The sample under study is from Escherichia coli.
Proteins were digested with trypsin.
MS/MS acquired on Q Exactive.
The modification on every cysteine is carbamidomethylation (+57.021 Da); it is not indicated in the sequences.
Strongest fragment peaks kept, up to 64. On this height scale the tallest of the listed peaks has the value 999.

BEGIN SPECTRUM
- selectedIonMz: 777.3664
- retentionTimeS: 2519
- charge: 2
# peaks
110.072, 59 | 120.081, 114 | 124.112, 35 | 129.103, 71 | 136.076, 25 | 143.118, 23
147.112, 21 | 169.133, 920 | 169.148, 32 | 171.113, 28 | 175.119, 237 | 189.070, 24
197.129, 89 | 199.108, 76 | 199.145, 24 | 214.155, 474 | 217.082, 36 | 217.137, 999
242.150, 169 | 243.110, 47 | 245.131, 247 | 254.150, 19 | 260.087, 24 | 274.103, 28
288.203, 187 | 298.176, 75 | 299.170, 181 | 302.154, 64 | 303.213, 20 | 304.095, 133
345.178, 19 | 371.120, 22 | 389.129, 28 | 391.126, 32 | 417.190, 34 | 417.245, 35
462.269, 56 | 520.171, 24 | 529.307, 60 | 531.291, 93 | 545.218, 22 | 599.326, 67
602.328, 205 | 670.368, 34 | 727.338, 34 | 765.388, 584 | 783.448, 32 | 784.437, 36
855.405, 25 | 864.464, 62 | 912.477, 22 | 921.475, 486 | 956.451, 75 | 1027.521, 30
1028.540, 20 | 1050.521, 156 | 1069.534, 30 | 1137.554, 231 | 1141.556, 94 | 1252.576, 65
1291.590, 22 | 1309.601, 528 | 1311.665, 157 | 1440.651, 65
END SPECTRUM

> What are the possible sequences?
IMGDSEGVYANELR [firm, 99%]

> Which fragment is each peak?
Imm-Y (136.076), y1 (175.119), MG internal (189.070), SE internal (217.082), a2 (217.137), b2 (245.131), GDS internal (260.087), SEG internal (274.103), y2 (288.203), b3 (302.154), MGD internal (304.095), GDSE internal (389.129), MGDS internal (391.126), y3 (417.245), y4 (531.291), y5 (602.328), y6 (765.388), y7 (864.464), y8 (921.475), y9 (1050.521), y10 (1137.554), y11 (1252.576), y12-H2O (1291.590), y12 (1309.601), y13 (1440.651)

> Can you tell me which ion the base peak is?
The peak at m/z 217.137 is the ion a2, which here means the first 2 residues (IM), charge 1+, minus CO.

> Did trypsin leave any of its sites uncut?
None present.

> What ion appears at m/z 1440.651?
It is y13 at m/z 1440.651: the last 13 residues (MGDSEGVYANELR), charge 1+.

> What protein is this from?
Bifunctional glutamine synthetase adenylyltransferase/adenylyl-removing enzyme (glnE, Q8XBM3), residues 263 to 276.